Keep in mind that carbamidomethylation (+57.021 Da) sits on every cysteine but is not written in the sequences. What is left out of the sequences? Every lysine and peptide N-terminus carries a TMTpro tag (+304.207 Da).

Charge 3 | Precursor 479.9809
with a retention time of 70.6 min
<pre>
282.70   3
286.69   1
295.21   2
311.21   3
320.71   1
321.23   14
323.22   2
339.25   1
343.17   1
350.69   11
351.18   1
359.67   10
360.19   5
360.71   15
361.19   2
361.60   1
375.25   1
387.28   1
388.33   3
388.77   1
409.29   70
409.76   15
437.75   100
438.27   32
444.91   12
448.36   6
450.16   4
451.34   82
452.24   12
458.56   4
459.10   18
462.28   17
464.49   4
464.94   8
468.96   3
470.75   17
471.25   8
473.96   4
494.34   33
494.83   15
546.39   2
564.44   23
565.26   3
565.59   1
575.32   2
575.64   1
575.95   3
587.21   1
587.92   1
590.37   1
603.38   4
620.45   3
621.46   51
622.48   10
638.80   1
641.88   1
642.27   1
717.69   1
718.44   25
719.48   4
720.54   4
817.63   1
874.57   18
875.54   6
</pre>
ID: ALTQVGLK (99%)
Modified residues: only the fixed ones
Monoisotopic mass: 1436.9212 Da
Mass error: -0.2 ppm
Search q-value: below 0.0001
Protein match: Ribose ABC transporter, periplasmic ribose-binding protein RbsB (KY5_6928, A0A291QKB2)
Peak assignments: 282.70 (y2++); 311.21 (y3++); 350.69 (b4-H2O++); 359.67 (b4++); 360.71 (y4++); 409.29 (b5++); 437.75 (b6++); 451.34 (y1); 452.24 (y1 isotope); 494.34 (b7++); 564.44 (y2); 565.26 (y2 isotope); 603.38 (y3-H2O); 621.46 (y3); 622.48 (y3 isotope); 718.44 (b4); 719.48 (b4 isotope); 720.54 (y4); 874.57 (b6); 875.54 (b6 isotope)

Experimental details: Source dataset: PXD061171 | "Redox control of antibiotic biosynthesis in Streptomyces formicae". The sample derives from Streptomyces formicae. The peptides result from digestion with trypsin. Run on Orbitrap Eclipse, fragmented with CID. Fragments were measured at unit resolution, so match them within 0.5 m/z.